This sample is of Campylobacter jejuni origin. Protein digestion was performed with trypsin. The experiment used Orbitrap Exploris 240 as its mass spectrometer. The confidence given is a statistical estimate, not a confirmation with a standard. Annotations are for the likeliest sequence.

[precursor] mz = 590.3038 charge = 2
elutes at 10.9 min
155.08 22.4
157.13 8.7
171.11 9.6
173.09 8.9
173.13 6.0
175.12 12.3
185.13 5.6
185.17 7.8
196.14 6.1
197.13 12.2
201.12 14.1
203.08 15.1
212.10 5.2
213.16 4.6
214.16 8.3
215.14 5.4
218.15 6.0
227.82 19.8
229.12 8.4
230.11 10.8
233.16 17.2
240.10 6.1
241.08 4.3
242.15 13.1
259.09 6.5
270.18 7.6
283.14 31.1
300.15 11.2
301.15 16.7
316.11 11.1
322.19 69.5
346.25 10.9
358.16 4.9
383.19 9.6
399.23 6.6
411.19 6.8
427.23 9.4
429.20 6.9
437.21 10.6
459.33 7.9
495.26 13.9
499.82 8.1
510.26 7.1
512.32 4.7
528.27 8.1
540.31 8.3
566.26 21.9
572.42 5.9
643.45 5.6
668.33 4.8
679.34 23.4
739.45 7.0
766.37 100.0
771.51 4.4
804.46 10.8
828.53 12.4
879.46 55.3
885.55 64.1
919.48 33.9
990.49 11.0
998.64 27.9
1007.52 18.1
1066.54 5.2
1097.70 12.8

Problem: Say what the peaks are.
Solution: {"y1+": 175.12, "y2+": 322.19, "y3+": 437.21, "y4+": 566.26, "y5+": 679.34, "y6+": 766.37, "y7+": 879.46, "y8+": 1007.52, "b2+": 173.09, "b3+": 301.15, "y8-NH3+": 990.49, "y8-H2O++": 495.26, "b2-H2O+": 155.08, "b3-H2O+": 283.14, "internal IS-CO": 173.13, "internal IS": 201.12, "internal TQ-H2O": 212.10, "internal QI-CO": 214.16, "internal TQ": 230.11, "internal QI": 242.15, "internal IED": 358.16}

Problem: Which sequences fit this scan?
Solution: {"ATQISIEDFR": "99%"}

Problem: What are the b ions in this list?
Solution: b2 and b3.

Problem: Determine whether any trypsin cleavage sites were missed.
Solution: No site was missed.